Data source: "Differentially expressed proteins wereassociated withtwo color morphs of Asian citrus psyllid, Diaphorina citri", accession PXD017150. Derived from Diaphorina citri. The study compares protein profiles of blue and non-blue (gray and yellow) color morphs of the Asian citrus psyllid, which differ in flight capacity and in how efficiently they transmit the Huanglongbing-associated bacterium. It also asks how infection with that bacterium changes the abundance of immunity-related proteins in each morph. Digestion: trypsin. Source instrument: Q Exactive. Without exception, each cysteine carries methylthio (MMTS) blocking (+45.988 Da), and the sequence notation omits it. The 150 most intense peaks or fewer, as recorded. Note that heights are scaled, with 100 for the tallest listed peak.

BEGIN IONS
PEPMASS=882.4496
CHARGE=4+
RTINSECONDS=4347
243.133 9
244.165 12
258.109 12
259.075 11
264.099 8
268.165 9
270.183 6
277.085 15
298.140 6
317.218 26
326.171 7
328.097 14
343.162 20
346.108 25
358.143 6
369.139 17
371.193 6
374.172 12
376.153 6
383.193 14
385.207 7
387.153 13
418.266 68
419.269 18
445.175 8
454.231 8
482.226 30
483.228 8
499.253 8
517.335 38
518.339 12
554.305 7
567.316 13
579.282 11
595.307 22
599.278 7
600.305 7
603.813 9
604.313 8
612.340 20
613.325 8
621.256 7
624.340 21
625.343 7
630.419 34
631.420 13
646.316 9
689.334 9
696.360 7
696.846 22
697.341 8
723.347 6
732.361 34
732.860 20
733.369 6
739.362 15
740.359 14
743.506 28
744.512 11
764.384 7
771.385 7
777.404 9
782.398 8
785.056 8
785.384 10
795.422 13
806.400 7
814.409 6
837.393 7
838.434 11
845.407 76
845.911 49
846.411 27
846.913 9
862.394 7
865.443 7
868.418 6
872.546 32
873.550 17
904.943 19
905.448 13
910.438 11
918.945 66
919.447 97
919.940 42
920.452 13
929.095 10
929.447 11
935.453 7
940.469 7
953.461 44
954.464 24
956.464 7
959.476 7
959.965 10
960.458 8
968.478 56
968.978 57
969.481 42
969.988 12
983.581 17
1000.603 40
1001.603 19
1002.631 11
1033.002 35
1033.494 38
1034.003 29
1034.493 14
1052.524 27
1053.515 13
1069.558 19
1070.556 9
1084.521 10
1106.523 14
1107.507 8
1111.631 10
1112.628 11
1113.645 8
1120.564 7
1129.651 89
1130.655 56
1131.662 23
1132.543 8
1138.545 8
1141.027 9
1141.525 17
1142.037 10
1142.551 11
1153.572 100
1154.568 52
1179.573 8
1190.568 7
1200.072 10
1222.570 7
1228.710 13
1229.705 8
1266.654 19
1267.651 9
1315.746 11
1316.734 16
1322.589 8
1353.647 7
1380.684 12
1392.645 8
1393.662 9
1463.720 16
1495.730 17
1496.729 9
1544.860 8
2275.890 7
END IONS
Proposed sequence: GPIDTDKSAAIHADAPEFVEM[+15.9949]SVEQEILVTGIK [99%]
Mods: oxidation on M21; Formula: C154H248N38O54S; Precursor error: +4.1 ppm; Matched intensity: 61%; Bonds covered: 23 of 32; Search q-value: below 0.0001; Protein: H(+)-transporting two-sector ATPase (LOC103506594, A0A1S3CWJ4); Protein positions: 149-181; Measured neutral mass: 3525.769 Da; Order not shown by the fragments: G1-I3, T5-D6, K7-S8, A13-D14, P16-E17, G31-K33
Peak assignments: 243.133 int. EI; 258.109 int. EQ; 259.075 int. EM[+15.9949]-18; 268.165 b3; 277.085 int. EM[+15.9949]; 298.140 int. APE; 317.218 y3; 326.171 int. PID; 358.143 int. VEM[+15.9949]-18; 369.139 int. EQE-18; 371.193 int. QEI; 374.172 int. PEF; 376.153 int. VEM[+15.9949]; 383.193 b4; 387.153 int. EQE; 418.266 y4; 419.269 y4 isotope; 517.335 y5; 518.339 y5 isotope; 595.307 b12-17^2+; 599.278 b6; 603.813 b12^2+; 604.313 b12^2+ isotope; 630.419 y6; 631.420 y6 isotope; 696.846 b14^2+; 697.341 b14^2+ isotope; 723.347 b15-18^2+; 732.361 b15^2+; 732.860 b15^2+ isotope; 743.506 y7; 744.512 y7 isotope; 814.409 b8; 845.407 b17^2+; 845.911 b17^2+ isotope; 846.411 b17^2+ 2nd isotope; 846.913 b17^2+ 3rd isotope; 868.418 b9-17; 872.546 y8; 873.550 y8 isotope; 910.438 b18-17^2+; 918.945 b18^2+; 919.447 b18^2+ isotope; 919.940 b18^2+ 2nd isotope; 956.464 b10; 959.476 b19-18^2+; 959.965 b19-17^2+; 968.478 b19^2+; 968.978 b19^2+ isotope; 969.481 b19^2+ 2nd isotope; 969.988 b19^2+ 3rd isotope; 983.581 y9-17; 1000.603 y9; 1001.603 y9 isotope; 1033.002 b20^2+; 1052.524 b11-17; 1069.558 b11; 1070.556 b11 isotope; 1106.523 b21^2+; 1111.631 y10-18; 1112.628 y10-17; 1129.651 y10; 1130.655 y10 isotope; 1131.662 y10 2nd isotope; 1141.027 b22-18^2+; 1141.525 b22-17^2+; 1190.568 b23-18^2+; 1228.710 y11; 1229.705 y11 isotope; 1315.746 y12; 1392.645 b26^2+; 1463.720 b15